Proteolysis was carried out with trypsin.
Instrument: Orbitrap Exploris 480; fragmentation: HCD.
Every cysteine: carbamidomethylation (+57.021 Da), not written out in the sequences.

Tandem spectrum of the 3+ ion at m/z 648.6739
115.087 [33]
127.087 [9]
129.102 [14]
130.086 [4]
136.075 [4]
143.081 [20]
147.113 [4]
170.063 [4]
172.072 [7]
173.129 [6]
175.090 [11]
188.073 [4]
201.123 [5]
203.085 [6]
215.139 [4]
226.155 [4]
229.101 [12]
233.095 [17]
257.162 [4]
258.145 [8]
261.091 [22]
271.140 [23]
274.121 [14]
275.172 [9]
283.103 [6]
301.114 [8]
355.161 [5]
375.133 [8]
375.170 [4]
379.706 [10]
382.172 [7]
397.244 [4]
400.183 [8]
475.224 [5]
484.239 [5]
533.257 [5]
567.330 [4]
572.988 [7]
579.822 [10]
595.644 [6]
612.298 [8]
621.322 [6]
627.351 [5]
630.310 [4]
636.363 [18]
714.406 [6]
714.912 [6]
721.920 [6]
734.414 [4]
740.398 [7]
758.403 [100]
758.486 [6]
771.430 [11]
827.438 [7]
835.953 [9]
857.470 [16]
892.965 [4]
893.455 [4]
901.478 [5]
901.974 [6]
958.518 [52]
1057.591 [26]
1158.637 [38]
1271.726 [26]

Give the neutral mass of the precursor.
Mass (neutral) 1943.000 Da, computed as (m/z − 1.00728) × 3.

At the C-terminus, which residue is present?
That is lysine (K).

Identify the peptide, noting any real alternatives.
#1 AAMENGVLTVTVPKEEQK (almost certain)

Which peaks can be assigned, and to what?
147.113 -> y(1), 275.172 -> y(2), 533.257 -> y(4), 758.403 -> y(6), 379.706 -> y(6)^2+, 857.470 -> y(7), 958.518 -> y(8), 1057.591 -> y(9), 1158.637 -> y(10), 579.822 -> y(10)^2+, 1271.726 -> y(11), 636.363 -> y(11)^2+, 714.406 -> y(13)^2+, 771.430 -> y(14)^2+, 835.953 -> y(15)^2+, 901.478 -> y(16)^2+, 143.081 -> b(2), 274.121 -> b(3), 129.102 -> y(1)-18, 130.086 -> y(1)-17, 257.162 -> y(2)-18, 258.145 -> y(2)-17, 740.398 -> y(6)-18, 627.351 -> y(11)-18^2+, 827.438 -> y(15)-17^2+, 892.965 -> y(16)-17^2+, 115.087 -> a(2), 172.072 -> internal-NG, 173.129 -> internal-TV-28, 175.090 -> internal-AM-28, 201.123 -> internal-TV, 203.085 -> internal-AM, 215.139 -> internal-LT, 226.155 -> internal-PK, 233.095 -> internal-ME-28, 261.091 -> internal-ME, 271.140 -> internal-NGV, 283.103 -> internal-ENG-18, 301.114 -> internal-ENG, 375.133 -> internal-MEN, 397.244 -> internal-VTVP, 400.183 -> internal-ENGV, 484.239 -> internal-PKEE, 612.298 -> internal-PKEEQ, 714.912 -> y(13)^2+ 13C, 901.974 -> y(16)^2+ 13C

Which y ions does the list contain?
y1, y2, y4, y6, y7, y8, y9, y10, y11, y13, y14, y15 and y16.

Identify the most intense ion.
The ion at m/z 758.403 is y(6), corresponding to the last 6 residues (PKEEQK), charge 1+.

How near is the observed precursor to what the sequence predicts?
Expected m/z 648.6751; deviation -1.8 ppm.